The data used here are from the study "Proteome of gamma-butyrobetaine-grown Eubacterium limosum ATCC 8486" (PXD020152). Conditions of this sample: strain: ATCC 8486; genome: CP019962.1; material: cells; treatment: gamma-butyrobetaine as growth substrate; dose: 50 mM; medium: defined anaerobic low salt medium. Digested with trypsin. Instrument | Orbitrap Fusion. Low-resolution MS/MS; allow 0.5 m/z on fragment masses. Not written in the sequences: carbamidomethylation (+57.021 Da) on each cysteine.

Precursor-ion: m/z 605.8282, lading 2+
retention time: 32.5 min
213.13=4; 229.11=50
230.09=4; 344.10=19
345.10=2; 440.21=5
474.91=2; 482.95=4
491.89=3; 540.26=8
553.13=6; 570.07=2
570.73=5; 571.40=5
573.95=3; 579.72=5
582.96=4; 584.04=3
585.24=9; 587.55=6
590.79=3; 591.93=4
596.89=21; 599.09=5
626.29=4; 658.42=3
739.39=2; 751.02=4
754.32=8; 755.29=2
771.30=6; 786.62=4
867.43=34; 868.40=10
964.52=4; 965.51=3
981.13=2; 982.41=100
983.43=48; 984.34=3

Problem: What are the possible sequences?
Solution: KPVDWQIDPL
Assignment confidence: 0.99

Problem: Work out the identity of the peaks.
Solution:
229.11 → y_2
344.10 → y_3
440.21 → b_4
540.26 → b_9^2+
585.24 → y_5
596.89 → p-18^2+
626.29 → b_5
771.30 → y_6
867.43 → b_7
964.52 → b_8-18
982.41 → b_8
983.43 → b_8 13C

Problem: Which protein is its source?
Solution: Uracil-DNA glycosylase (ung, A0ABT5UTH0), residues 216 to 225.

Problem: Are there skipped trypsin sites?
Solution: No, none.

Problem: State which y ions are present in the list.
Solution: y2, y3, y5 and y6.